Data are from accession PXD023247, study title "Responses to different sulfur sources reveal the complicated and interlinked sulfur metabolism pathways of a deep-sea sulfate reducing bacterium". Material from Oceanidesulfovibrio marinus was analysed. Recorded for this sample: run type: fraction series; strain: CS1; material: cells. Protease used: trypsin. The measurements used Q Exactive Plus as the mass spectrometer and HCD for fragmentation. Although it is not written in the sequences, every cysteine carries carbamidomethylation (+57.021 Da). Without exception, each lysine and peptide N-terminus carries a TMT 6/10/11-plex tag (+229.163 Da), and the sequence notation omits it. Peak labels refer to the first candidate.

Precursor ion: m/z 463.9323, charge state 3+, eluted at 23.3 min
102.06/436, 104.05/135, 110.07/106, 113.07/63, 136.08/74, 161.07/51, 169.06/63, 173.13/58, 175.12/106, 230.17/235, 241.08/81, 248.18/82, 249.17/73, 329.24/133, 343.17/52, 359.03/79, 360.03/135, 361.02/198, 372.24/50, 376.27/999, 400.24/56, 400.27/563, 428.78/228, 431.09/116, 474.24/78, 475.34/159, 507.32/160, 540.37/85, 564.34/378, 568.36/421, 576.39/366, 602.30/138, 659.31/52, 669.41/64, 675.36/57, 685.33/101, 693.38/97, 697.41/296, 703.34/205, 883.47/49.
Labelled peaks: 376.27 = y1 | 507.32 = y2 | 564.34 = y3 | 693.38 = y4 | 329.24 = b1 | 400.27 = b2 | 568.36 = b4 | 697.41 = b5 | 883.47 = b7 | 540.37 = a4 | 669.41 = a5 | 102.06 = E immonium | 104.05 = M immonium | 230.17 = intact tag
Proposed sequence: VAPAEEGMK (99%)
Modifications: only the fixed ones
Chemical formula: C55[13C]8H106N12[15N]2O18S
Theoretical neutral mass: 1388.7739 Da
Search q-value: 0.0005
Neutral mass: 1388.775 Da
Order not shown by the fragments: P3-A4